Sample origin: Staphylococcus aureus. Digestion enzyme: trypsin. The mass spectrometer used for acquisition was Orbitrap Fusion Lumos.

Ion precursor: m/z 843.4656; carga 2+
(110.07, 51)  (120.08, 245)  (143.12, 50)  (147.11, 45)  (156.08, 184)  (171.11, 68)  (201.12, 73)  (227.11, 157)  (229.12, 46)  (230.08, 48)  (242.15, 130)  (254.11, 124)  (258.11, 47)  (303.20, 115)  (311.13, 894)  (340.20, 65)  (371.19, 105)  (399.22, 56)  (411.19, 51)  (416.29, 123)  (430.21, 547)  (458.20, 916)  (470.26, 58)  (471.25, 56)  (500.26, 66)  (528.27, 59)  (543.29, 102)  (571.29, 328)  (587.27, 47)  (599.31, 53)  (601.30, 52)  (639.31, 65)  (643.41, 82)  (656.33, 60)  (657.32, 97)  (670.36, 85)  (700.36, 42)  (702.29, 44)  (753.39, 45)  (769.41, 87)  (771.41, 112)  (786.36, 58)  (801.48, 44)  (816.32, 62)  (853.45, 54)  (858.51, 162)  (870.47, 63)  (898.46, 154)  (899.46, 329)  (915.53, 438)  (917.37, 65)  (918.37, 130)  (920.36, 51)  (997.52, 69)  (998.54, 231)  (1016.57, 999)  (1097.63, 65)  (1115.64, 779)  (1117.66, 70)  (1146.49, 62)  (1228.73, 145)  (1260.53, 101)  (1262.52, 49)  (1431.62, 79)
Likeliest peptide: VN[-17.0265]GGFIVTGGSANLLGVK
Estimated confidence: fair
Fragment annotation:
1016.57: y11
458.20: b5
311.13: b4
1115.64: y12
430.21: a5
915.53: y10
571.29: b6
120.08: imm. F
858.51: y9
1228.73: y13
254.11: b3
416.29: y4
303.20: y3
771.41: b8
543.29: a6
670.36: b7
643.41: y6
201.12: VT internal
171.11: LG internal
1097.63: y12-H2O
143.12: LG-CO internal
753.39: b8-H2O
147.11: y1
801.48: y8